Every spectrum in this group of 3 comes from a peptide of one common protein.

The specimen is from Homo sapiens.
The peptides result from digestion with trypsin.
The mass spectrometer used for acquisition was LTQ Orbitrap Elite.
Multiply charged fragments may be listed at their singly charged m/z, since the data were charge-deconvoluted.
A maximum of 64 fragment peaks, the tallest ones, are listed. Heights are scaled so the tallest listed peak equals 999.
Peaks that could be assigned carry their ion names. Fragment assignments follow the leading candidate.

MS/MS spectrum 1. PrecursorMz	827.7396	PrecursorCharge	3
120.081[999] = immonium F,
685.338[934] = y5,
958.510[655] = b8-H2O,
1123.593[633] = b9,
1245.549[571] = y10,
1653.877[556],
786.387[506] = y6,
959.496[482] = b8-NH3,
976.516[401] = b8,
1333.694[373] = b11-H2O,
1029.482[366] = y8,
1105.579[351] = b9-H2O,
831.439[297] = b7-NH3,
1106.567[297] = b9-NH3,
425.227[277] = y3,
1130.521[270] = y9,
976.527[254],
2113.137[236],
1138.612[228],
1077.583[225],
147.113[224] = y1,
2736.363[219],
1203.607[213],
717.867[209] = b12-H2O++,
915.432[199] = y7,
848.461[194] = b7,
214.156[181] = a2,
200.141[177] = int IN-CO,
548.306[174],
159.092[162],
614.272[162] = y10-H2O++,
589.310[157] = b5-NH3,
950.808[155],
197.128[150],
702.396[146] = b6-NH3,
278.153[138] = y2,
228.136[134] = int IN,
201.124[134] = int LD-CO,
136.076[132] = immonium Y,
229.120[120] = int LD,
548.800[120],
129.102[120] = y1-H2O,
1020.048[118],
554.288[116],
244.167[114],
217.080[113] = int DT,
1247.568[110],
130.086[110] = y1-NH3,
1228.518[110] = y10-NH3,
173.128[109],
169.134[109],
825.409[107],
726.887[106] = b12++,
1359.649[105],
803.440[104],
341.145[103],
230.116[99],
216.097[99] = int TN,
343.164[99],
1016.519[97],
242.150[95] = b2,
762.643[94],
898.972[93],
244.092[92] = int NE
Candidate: QLINHIEQFLDTNETPYFMK
Match confidence: almost certain, 99%

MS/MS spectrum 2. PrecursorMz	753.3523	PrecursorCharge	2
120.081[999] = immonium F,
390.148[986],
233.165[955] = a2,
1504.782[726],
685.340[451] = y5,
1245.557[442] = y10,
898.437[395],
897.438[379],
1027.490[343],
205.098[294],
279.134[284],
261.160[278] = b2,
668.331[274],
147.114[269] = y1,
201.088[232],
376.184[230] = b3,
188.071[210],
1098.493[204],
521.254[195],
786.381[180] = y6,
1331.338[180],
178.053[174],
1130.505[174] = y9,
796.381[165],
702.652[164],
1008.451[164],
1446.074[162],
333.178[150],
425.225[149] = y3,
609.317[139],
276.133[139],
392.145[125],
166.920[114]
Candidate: FLDTNETPYFMK
Match confidence: almost certain, 99%

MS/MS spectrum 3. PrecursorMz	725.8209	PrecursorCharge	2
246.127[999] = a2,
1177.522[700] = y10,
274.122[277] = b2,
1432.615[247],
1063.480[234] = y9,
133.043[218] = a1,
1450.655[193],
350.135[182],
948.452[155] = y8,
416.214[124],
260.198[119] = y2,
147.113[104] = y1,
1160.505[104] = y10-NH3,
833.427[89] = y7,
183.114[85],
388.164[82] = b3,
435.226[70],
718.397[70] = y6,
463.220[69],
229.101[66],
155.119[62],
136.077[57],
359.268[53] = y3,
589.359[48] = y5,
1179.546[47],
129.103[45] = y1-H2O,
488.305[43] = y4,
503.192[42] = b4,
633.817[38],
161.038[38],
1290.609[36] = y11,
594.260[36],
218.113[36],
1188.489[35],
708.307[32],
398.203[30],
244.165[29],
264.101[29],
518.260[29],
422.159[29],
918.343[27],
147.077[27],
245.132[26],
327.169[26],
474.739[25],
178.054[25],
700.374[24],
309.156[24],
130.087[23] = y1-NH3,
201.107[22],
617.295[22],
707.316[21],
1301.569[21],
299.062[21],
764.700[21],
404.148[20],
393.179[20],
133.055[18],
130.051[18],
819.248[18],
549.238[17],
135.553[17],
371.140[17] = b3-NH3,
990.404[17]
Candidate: C[Carbamidomethyl]LNDDDETEVLK
Match confidence: almost certain, 99%

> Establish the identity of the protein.
X-ray repair cross-complementing protein 5 (XRCC5, P13010).

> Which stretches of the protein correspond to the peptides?
CLNDDDETEVLK (296-307), QLINHIEQFLDTNETPYFMK (615-634), FLDTNETPYFMK (623-634).

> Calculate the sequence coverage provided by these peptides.
Out of 732 residues, 32; that is 4%.